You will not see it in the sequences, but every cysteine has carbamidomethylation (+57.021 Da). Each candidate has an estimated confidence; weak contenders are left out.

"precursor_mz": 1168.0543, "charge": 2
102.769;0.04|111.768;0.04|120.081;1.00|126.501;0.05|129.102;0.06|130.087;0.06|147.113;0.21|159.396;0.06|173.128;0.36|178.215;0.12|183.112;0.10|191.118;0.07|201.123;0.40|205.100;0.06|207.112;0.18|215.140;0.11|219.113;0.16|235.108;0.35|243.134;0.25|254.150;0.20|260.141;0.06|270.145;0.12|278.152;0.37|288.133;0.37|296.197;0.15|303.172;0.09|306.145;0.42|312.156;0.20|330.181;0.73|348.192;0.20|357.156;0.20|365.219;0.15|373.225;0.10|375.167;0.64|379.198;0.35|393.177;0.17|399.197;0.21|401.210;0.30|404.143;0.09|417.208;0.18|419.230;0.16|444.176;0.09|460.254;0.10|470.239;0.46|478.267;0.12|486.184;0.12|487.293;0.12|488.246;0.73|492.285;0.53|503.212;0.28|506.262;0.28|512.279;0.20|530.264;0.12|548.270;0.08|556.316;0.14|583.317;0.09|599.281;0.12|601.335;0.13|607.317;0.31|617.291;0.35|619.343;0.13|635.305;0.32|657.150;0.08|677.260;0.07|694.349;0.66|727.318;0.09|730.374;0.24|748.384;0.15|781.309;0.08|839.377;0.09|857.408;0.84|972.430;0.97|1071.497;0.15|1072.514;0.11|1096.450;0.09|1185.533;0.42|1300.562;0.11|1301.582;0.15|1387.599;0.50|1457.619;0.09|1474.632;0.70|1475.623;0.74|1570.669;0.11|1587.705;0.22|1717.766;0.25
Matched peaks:
147.113: y1
278.152: y2
379.198: y3
492.285: y4
607.317: y5
694.349: y6
857.408: y7
972.430: y8
1071.497: y9
1185.533: y10
1300.562: y11
1387.599: y12
1474.632: y13
1587.705: y14
201.123: b2
348.192: b3
419.230: b4
506.262: b5
619.343: b6
748.384: b7
129.102: y1-H2O
130.087: y1-NH3
260.141: y2-H2O
1457.619: y13-NH3
1570.669: y14-NH3
183.112: b2-H2O
330.181: b3-H2O
488.246: b5-H2O
601.335: b6-H2O
730.374: b7-H2O
173.128: a2
478.267: a5
191.118: internal FA-CO
207.112: internal SF-CO
215.140: internal LT
219.113: internal FA
235.108: internal SF
243.134: internal IE
288.133: internal SFA-H2O
306.145: internal SFA
393.177: internal SFAS
404.143: internal SSDN
120.081: F immonium
1475.623: y13 13C
Top hit: ISFASIEISSDNVDYSDLTMK
Confidence: firm
Modified residues: none
Precursor mass error: +0.1 ppm
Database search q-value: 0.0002
Measured neutral mass: 2334.094 Da
Residues the ladder does not order: I1-S2

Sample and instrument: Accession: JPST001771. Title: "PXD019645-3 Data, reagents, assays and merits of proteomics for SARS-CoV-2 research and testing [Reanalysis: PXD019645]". The sample: material: cells. Enzyme: trypsin. Recorded on Orbitrap Fusion Lumos.